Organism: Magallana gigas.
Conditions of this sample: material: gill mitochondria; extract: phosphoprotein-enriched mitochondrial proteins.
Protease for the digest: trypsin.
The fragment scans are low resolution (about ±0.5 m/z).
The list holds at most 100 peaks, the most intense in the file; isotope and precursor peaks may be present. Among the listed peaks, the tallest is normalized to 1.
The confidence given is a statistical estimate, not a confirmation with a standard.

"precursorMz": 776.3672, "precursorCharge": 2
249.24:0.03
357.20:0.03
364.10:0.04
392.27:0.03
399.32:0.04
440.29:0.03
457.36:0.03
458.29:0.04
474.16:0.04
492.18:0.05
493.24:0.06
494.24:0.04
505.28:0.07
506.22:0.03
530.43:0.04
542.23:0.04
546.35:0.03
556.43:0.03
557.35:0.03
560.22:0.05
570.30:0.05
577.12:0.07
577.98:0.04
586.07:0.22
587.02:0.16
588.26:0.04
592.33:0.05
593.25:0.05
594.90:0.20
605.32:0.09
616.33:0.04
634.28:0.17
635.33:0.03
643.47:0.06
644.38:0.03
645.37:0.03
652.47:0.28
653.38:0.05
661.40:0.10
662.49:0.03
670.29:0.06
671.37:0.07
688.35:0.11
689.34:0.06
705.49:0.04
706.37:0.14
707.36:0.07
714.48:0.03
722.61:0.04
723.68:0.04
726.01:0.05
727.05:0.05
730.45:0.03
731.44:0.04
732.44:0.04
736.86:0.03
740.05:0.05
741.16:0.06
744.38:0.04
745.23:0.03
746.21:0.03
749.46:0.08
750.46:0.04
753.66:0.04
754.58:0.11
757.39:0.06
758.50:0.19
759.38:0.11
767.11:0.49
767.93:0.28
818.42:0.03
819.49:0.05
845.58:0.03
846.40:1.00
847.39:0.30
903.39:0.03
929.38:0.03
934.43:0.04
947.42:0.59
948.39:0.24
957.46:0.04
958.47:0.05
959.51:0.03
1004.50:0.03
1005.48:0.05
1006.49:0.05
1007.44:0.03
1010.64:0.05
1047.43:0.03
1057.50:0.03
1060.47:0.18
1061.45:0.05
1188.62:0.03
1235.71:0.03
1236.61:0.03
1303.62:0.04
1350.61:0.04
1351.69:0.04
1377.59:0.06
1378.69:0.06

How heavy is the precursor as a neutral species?
With 1.00728 as the proton mass, (m/z − 1.00728) × 2 = 1550.720 Da.

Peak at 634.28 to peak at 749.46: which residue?
The gap comes to 115.18. The residue that fits is aspartate (D), residue mass 115.03.

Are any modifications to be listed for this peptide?
None to report.

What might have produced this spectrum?
TFDQLTPDESKDR
Est. probability: 99%

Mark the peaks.
249.24 -> b2 | 364.10 -> b3 | 474.16 -> b4-H2O | 492.18 -> b4 | 505.28 -> y4 | 506.22 -> y4 isotope | 586.07 -> y10-H2O²⁺ | 594.90 -> y10²⁺ | 605.32 -> b5 | 616.33 -> y5-H2O | 634.28 -> y5 | 635.33 -> y5 isotope | 652.47 -> y11²⁺ | 688.35 -> b6-H2O | 706.37 -> b6 | 707.36 -> b6 isotope | 749.46 -> y6 | 750.46 -> y6 isotope | 767.11 -> precursor-H2O²⁺ | 846.40 -> y7 | 847.39 -> y7 isotope | 947.42 -> y8 | 948.39 -> y8 isotope | 1047.43 -> b9 | 1060.47 -> y9 | 1061.45 -> y9 isotope | 1188.62 -> y10 | 1303.62 -> y11 | 1377.59 -> b12 | 1378.69 -> b12 isotope

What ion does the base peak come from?
m/z 846.40, ion y7, the last 7 residues (PDESKDR), charge 1+.

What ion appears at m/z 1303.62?
m/z 1303.62 is assigned as y11, that is, the last 11 residues (DQLTPDESKDR), charge 1+.

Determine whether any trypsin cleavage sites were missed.
The missed-cleavage count is 1, with no cut after K11.

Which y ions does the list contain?
y4, y5, y6, y7, y8, y9, y10 and y11.